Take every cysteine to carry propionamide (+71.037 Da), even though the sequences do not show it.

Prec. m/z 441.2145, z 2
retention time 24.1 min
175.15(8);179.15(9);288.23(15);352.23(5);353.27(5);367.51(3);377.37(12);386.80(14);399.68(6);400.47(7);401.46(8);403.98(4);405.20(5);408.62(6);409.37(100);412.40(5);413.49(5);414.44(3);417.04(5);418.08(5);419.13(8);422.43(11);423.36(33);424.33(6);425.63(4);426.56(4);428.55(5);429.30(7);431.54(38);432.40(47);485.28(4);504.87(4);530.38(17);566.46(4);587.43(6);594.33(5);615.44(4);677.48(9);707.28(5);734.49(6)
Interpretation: M[+15.9949]GM[+15.9949]EILR
How sure: 99%
Competing matches: nothing close
Calculated monoisotopic mass: 880.4147 Da
Mass error: -0.2 ppm
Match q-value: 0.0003
Source protein: 3-phosphoshikimate 1-carboxyvinyltransferase (aroA, Q187E3)
Protein positions: 284-290
Organism: Clostridioides difficile
Neutral mass: 880.414 Da
Order not shown by the fragments: none
Assignments:
175.15 y1
288.23 y2
352.23 b3
401.46 y3
432.40 precursor-H2O++
530.38 y4
594.33 b5
677.48 y5
707.28 b6
734.49 y6

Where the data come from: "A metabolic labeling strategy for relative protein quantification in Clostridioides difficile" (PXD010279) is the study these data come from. The sample was prepared from Clostridioides difficile 630. Experimental condition: strain: 630Δerm; material: cells; extract: cytosolic protein fraction; medium: brain heart infusion (BHI) complex medium; time: late exponential phase; internal standard: 15N-labelled cells grown on 15N-CDCM. Enzyme: trypsin. The measurements used LTQ Orbitrap Velos as the mass spectrometer and CID for fragmentation. Fragment m/z values are accurate only to about 0.5.